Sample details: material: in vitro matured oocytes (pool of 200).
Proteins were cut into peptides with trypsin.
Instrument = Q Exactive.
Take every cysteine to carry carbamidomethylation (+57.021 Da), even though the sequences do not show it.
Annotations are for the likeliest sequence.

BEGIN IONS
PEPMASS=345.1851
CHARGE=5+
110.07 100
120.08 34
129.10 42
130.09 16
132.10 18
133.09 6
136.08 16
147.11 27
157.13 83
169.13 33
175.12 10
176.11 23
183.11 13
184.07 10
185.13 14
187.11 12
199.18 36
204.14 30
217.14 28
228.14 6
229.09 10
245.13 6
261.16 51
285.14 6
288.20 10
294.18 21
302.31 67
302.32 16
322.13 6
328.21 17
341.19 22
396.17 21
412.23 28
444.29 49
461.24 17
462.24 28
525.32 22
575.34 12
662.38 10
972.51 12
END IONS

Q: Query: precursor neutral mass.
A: Using (m/z − 1.00728) × 5, the mass is 1720.889 Da.

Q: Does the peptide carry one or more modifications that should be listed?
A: No, none to report.

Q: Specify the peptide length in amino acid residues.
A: It has 15 residues.

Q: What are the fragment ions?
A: 147.11 is y(1) | 204.14 is y(2) | 341.19 is y(3) | 412.23 is y(4) | 525.32 is y(5) | 662.38 is y(6) | 972.51 is y(8) | 185.13 is b(2) | 461.24 is b(12)³⁺ | 129.10 is y(1)-H2O | 130.09 is y(1)-NH3 | 187.11 is y(2)-NH3 | 157.13 is a(2) | 228.14 is internal LN | 229.09 is internal NN | 285.14 is internal HF | 110.07 is imm(H) | 120.08 is imm(F) | 136.08 is imm(Y)

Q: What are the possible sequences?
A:
#1 ALLNNSHFYHLAHGK (99%)

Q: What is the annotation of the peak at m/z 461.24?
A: At m/z 461.24: b(12)³⁺, corresponding to the first 12 residues (ALLNNSHFYHLA), charge 3+.

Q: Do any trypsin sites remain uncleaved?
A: No missed cleavages.

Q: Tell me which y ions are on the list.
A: y1, y2, y3, y4, y5, y6 and y8.